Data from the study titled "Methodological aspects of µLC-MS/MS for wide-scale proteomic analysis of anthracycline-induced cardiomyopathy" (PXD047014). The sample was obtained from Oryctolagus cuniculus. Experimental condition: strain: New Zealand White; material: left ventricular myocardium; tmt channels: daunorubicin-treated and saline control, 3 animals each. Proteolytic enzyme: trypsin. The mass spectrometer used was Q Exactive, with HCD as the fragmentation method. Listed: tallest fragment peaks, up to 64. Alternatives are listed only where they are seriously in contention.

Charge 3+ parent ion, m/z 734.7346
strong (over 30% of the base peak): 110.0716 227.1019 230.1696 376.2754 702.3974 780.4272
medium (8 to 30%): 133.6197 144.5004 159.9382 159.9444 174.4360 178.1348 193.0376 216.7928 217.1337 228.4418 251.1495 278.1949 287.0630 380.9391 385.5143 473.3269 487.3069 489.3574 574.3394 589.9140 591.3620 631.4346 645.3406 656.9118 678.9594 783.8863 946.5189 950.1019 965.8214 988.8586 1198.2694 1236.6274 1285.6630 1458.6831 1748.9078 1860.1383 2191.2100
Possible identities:
  (tmt)-GISSQPFPELHC(mmts)AALK(tmt), 99%
Modifications: a TMT 6/10/11-plex tag on the N-terminus, methylthio (MMTS) blocking on C12 and a TMT 6/10/11-plex tag on K16; Elemental formula: C93[13C]8H162N22[15N]2O26S2; Matched intensity: 42%; Bonds covered: 8 of 15; Source protein: 26S proteasome non-ATPase regulatory subunit 5 (PSMD5, G1SPD2); Residues: 401-416; Residues whose order the peaks leave open: G1-S3, P6-F7, P8-H11
Annotation: {"376.2754": "y1", "489.3574": "y2", "631.4346": "y4", "780.4272": "y5", "487.3069": "b3", "574.3394": "b4", "702.3974": "b5", "946.5189": "b7", "110.0716": "imm. H", "230.1696": "cleaved tag"}